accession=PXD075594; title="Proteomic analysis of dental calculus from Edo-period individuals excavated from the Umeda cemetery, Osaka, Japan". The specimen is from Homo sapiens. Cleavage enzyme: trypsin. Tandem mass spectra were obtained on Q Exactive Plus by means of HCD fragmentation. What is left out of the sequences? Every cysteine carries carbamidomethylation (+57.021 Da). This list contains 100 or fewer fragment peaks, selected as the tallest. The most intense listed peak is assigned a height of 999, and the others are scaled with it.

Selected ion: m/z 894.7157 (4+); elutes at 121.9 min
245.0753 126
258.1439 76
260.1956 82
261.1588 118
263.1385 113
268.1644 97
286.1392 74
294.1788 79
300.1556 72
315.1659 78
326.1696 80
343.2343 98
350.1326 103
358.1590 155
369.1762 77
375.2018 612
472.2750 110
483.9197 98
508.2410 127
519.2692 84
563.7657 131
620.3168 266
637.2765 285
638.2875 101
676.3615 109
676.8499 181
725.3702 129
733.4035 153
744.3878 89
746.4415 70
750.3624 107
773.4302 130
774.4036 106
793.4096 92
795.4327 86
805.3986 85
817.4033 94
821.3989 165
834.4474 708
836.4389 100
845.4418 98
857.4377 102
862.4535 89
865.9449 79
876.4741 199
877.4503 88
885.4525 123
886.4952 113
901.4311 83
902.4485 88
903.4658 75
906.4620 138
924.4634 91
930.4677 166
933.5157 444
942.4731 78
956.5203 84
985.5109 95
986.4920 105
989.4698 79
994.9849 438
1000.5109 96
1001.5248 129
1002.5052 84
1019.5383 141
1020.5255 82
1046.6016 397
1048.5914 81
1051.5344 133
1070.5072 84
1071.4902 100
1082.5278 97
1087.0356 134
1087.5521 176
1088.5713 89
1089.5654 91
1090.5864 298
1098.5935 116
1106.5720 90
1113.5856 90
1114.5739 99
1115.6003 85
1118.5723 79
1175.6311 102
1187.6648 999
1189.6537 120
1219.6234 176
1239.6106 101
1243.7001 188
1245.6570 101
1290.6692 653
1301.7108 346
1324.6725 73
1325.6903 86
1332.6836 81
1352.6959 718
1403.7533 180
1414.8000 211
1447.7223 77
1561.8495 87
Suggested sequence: SGN(deam)TFRPEVHLLPPPSEELALN(deam)ELVTLTCLAR
Confidence: 90%
PTMs: deamidation on N3 and deamidation on N22
Formula: C158H255N41O51S
Mass error: -0.1 ppm
Matched intensity: 38%
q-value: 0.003
Neutral mass: 3574.834 Da
Stretches of unproven order: S1-V9, P14-S16, N22-E23, C29-R32
Peaks accounted for:
int. ALN(deam)	300.1556
int. PEV	326.1696
int. LN(deam)E	358.1590
b13^3	483.9197
int. PPPSE	508.2410
y4	519.2692
b10^2	563.7657
y5	620.3168
int. PPPSEE	637.2765
b12^2	676.8499
b13^2	725.3702
y6	733.4035
y7	834.4474
b16-17^2	857.4377
b16^2	865.9449
b17^2	930.4677
y8	933.5157
b9	989.4698
b18^2	994.9849
y9	1046.6016
b19^2	1051.5344
b11	1239.6106
y11	1290.6692
b12	1352.6959
y12	1403.7533